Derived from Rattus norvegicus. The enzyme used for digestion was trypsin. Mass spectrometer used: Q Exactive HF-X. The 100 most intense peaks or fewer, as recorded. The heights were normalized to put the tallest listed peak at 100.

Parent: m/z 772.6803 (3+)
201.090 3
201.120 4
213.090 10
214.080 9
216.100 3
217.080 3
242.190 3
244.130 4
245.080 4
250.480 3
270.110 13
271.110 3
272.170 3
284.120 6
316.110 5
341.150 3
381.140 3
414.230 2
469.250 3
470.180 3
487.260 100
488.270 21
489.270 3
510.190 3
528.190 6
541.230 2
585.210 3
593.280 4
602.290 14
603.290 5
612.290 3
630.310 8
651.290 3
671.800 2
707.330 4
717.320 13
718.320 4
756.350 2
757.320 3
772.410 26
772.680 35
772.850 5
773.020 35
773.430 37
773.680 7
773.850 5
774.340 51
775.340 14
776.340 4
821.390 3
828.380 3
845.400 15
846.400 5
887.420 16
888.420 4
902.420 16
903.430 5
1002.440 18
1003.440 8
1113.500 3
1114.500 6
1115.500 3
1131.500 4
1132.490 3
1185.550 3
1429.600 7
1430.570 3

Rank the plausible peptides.
KLGDSESQGPDAEDLGDDPSQR (99%)

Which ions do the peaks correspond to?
[(487.260, "y4"), (244.130, "y4(2+)"), (602.290, "y5"), (717.320, "y6"), (774.340, "y7"), (887.420, "y8"), (1002.440, "y9"), (1131.500, "y10"), (242.190, "b2"), (414.230, "b4"), (630.310, "b6"), (845.400, "b8"), (902.420, "b9"), (1114.500, "b11"), (1185.550, "b12"), (593.280, "b12(2+)"), (1429.600, "b14"), (469.250, "y4-H2O"), (757.320, "y7-NH3"), (1113.500, "y10-H2O"), (612.290, "b6-H2O"), (828.380, "b8-NH3"), (772.680, "p(3+)"), (216.100, "internal SQ"), (217.080, "internal SE"), (270.110, "internal GPD"), (528.190, "internal PDAED"), (603.290, "y5 M+1"), (718.320, "y6 M+1"), (773.020, "p(3+) M+1"), (775.340, "y7 M+1"), (776.340, "y7 M+2"), (846.400, "b8 M+1"), (888.420, "y8 M+1"), (903.430, "b9 M+1"), (1003.440, "y9 M+1"), (1115.500, "b11 M+1")]